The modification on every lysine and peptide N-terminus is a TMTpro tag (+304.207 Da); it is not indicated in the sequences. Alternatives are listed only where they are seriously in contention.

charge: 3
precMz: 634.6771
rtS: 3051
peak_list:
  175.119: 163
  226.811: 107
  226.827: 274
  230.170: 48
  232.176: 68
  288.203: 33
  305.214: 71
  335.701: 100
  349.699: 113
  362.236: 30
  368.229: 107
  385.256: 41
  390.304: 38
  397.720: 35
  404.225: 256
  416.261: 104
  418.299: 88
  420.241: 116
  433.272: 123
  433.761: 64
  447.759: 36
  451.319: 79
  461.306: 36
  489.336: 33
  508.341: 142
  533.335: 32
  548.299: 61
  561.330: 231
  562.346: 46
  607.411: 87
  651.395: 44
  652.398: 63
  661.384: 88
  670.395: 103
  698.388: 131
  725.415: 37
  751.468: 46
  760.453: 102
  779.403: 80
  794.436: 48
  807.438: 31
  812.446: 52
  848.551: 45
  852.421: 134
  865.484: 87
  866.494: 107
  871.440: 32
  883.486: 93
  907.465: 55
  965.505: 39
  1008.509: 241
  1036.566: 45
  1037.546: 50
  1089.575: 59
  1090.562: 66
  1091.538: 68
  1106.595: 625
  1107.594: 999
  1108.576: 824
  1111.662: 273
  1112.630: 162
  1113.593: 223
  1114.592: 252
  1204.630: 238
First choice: QQHPVTQFTDQLR (99%)
Calculated mass: 1901.0080 Da
Error: +0.8 ppm
Intensity explained: 29%
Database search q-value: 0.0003
Observed mass: 1901.009 Da
Peaks accounted for:
1106.595 → b7-NH3
1008.509 → y8
1204.630 → y10
561.330 → b2
175.119 → y1
698.388 → b3
433.272 → b1
349.699 → b3++
416.261 → y3
670.395 → a3
779.403 → y6
305.214 → intact tag
1089.575 → y9-H2O
907.465 → y7
447.759 → b5++
288.203 → y2
533.335 → a2
Probable co-eluting peptide: IAYVDQTR [z=2] - y3 404.225, b2 489.336, b3 652.398, b4 751.468, y7 852.421, b5 866.494

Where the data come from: The digesting enzyme was trypsin. Recorded on Orbitrap Fusion Lumos.